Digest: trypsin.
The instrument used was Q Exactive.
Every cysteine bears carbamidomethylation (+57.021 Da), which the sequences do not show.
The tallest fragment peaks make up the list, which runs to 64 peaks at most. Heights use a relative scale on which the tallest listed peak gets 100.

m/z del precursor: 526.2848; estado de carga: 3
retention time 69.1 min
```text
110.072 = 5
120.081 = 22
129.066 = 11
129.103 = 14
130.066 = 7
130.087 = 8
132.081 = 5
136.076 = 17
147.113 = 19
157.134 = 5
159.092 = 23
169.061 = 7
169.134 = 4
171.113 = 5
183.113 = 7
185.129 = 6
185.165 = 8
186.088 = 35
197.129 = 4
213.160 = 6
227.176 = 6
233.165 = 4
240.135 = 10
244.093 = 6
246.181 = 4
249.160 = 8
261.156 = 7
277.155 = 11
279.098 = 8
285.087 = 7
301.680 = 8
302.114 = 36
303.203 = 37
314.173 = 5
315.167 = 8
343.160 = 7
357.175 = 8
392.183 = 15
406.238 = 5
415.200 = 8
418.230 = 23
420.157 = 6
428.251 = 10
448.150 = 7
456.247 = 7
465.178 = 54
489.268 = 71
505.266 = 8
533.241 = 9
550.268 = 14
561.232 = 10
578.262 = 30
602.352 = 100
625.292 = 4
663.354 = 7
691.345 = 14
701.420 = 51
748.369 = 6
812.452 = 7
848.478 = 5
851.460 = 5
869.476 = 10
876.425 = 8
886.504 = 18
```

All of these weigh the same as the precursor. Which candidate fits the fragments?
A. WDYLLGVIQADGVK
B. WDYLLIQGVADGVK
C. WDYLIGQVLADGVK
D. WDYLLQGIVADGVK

Select C (WDYLIGQVLADGVK). For the b and y ions, the match counts are 11 for A, 10 for B, 15 for C and 12 for D.

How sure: 99%
Peaks accounted for: y1+ at 147.11, y2+ at 246.18, y3+ at 303.20, y4+ at 418.23, y5+ at 489.27, y6+ at 602.35, y6++ at 301.68, y7+ at 701.42, y9+ at 886.50, b2+ at 302.11, b3+ at 465.18, b4+ at 578.26, b5+ at 691.35, b6+ at 748.37, b7+ at 876.43, y1-H2O+ at 129.10, y1-NH3+ at 130.09, y8-NH3+ at 812.45, y8-H2O++ at 406.24, y9-NH3+ at 869.48, a4+ at 550.27, a5+ at 663.35, LA-CO internal at 157.13, IG internal at 171.11, LA internal at 185.13, VL-CO internal at 185.17, GQ internal at 186.09, VL internal at 213.16, LI internal at 227.18, ADG internal at 244.09, YL-CO internal at 249.16, YL internal at 277.16, DY internal at 279.10, ADGV internal at 343.16, LADG internal at 357.18, DYL internal at 392.18, DYLI internal at 505.27, Imm-Y at 136.08, Imm-W at 159.09